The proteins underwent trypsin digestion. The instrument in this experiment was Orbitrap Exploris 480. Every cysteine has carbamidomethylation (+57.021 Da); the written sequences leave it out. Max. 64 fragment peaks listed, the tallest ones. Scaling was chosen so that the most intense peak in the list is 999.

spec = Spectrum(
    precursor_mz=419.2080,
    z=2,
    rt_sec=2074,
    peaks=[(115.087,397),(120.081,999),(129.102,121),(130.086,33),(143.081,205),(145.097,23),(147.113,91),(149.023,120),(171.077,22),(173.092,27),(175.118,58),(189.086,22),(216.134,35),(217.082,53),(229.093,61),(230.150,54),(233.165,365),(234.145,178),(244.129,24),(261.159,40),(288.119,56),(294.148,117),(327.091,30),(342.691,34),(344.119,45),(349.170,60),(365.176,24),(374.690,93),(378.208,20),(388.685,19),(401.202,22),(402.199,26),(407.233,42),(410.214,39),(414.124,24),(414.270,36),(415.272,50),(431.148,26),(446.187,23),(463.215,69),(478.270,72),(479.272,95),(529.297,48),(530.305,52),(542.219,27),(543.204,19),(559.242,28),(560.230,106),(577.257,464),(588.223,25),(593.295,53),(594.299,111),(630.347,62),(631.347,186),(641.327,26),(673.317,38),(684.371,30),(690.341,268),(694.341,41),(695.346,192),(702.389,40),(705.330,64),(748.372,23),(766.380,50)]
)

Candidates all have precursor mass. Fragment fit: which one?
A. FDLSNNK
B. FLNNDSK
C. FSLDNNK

Answer: B

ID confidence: 99%
Ions assigned: 120.081: imm. F, 129.102: y1-H2O, 130.086: y1-NH3, 147.113: y1, 216.134: y2-H2O, 229.093: int. NN, 233.165: a2, 234.145: y2, 261.159: b2, 344.119: int. NND, 349.170: y3, 431.148: int. NNDS, 446.187: y4-NH3, 463.215: y4, 559.242: y5-H2O, 560.230: y5-NH3, 577.257: y5, 673.317: y6-NH3, 690.341: y6
Another precursor seems to contribute: AATDALM(ox)K/2 at m/z 418.71, with 143.081: b2, 244.129: b3, 294.148: y2, 407.233: y3, 478.270: y4, 593.295: y5, 694.341: y6